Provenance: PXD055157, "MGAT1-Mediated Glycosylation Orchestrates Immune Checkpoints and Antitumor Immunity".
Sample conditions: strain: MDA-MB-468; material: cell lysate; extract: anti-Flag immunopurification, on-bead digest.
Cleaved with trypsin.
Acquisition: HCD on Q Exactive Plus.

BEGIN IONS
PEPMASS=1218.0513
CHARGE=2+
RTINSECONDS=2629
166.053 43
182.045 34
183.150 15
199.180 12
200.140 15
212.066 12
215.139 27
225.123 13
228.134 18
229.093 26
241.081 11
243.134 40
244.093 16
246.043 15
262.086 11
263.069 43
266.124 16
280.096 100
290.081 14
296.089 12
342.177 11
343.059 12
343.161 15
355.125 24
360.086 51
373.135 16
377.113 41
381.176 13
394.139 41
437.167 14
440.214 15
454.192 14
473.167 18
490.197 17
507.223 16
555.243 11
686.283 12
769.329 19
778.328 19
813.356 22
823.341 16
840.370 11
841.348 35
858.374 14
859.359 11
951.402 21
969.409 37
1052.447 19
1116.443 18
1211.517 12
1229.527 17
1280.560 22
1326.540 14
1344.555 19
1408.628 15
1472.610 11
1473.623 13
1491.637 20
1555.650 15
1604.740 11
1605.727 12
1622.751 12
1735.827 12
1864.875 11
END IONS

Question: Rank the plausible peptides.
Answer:
- EENLSMHQM[+15.9949]LDQTLLELNNM[+15.9949] (prob. 0.99)

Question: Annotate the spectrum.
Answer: y1 at 166.05, y2 at 280.10, y3 at 394.14, y4 at 507.22, b3 at 373.14, b7 at 841.35, b8 at 969.41, b9 at 1116.44, b10 at 1229.53, b11 at 1344.56, b12 at 1472.61, y2-H2O at 262.09, y2-NH3 at 263.07, y3-NH3 at 377.11, y4-NH3 at 490.20, b2-H2O at 241.08, b3-H2O at 355.13, b5-H2O at 555.24, b6-H2O at 686.28, b7-H2O at 823.34, b8-H2O at 951.40, b9-CH4SO at 1052.45, b10-H2O at 1211.52, b11-CH4SO at 1280.56, b11-H2O at 1326.54, b13-H2O at 1555.65, b13-H2O(2+) at 778.33, b14-CH4SO at 1622.75, b15-CH4SO at 1735.83, b16-CH4SO at 1864.88, a7 at 813.36, int(NL-CO) at 200.14, int(TL) at 215.14, int(LE-H2O) at 225.12, int(NL) at 228.13, int(NN) at 229.09, int(LE) at 243.13, int(EN) at 244.09, int(HQ) at 266.12, int(LNN) at 342.18, b12 isotope at 1473.62

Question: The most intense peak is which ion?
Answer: Assignment for m/z 280.096: y2, i.e. the last 2 residues (NM), charge 1+.

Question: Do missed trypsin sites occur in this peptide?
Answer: None were missed.

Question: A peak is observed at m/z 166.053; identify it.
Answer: Peak m/z 166.053 -> y1: the last residue (M), charge 1+.

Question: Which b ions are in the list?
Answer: b3, b7, b8, b9, b10, b11 and b12.